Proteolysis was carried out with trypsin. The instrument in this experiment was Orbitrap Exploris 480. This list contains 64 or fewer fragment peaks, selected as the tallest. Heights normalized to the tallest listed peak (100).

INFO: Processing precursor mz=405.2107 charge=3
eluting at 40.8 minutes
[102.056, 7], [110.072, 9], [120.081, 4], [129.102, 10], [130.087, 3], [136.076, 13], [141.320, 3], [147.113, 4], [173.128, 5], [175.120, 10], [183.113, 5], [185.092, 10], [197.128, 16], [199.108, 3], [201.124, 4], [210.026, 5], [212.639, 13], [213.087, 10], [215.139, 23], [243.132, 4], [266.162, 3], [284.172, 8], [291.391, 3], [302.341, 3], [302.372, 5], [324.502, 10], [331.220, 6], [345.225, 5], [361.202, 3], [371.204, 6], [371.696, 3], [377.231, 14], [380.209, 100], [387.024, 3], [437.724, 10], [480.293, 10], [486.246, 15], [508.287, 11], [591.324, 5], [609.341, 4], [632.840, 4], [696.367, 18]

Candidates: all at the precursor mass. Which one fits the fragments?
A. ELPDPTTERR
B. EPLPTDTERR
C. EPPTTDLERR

A. Tally of matched b and y ions: 6 for A, 3 for B and 2 for C.

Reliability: 95%
Ions assigned:
| m/z | ion |
|---|---|
| 380.209 | y6++ |
| 215.139 | a2+ |
| 486.246 | y8++ |
| 324.502 | y8+++ |
| 437.724 | y7++ |
| 175.120 | y1+ |
| 185.092 | internal PD-CO |
| 213.087 | internal PD |
| 102.056 | a1+ |
| 371.204 | y6-H2O++ |
| 331.220 | y2+ |
| 243.132 | b2+ |
| 199.108 | internal PT |
| 371.696 | y6-NH3++ |